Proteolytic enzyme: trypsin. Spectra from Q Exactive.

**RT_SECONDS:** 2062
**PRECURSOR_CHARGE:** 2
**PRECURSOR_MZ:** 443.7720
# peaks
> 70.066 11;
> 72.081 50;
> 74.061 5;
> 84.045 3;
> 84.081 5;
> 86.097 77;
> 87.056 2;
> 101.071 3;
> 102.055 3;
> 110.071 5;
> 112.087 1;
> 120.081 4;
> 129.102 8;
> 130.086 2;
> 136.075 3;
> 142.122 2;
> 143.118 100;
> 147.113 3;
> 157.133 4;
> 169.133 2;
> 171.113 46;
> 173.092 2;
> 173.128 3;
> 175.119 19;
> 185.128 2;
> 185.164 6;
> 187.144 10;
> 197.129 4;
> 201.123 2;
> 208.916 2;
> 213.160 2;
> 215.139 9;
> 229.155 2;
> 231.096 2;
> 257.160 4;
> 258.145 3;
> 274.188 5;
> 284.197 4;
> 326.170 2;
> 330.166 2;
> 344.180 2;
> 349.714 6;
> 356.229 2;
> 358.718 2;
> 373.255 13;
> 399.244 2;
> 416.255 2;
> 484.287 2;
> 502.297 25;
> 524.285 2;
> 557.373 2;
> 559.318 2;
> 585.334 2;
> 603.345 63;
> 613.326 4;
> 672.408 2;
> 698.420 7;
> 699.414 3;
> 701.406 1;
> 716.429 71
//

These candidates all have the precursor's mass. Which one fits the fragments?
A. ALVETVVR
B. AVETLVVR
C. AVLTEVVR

The answer is C, AVLTEVVR. b and y ion matches: 6 for A, 6 for B and 9 for C.

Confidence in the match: near certain
Assigned peaks:
m/z 72.081: immonium V
m/z 74.061: immonium T
m/z 84.045: immonium E-H2O
m/z 86.097: immonium L/I
m/z 102.055: immonium E
m/z 112.087: immonium R-NH3
m/z 143.118: a2
m/z 171.113: b2
m/z 175.119: y1
m/z 185.164: int VL-CO
m/z 187.144: int LT-CO
m/z 197.129: int LT-H2O
m/z 213.160: int VL
m/z 215.139: int LT
m/z 231.096: int TE
m/z 257.160: y2-NH3
m/z 274.188: y2
m/z 284.197: b3
m/z 326.170: int LTE-H2O
m/z 330.166: int TEV
m/z 344.180: int LTE
m/z 349.714: y6-H2O 2+
m/z 356.229: y3-NH3
m/z 358.718: y6 2+
m/z 373.255: y3
m/z 399.244: y7-H2O 2+
m/z 484.287: y4-H2O
m/z 502.297: y4
m/z 585.334: y5-H2O
m/z 603.345: y5
m/z 698.420: y6-H2O
m/z 716.429: y6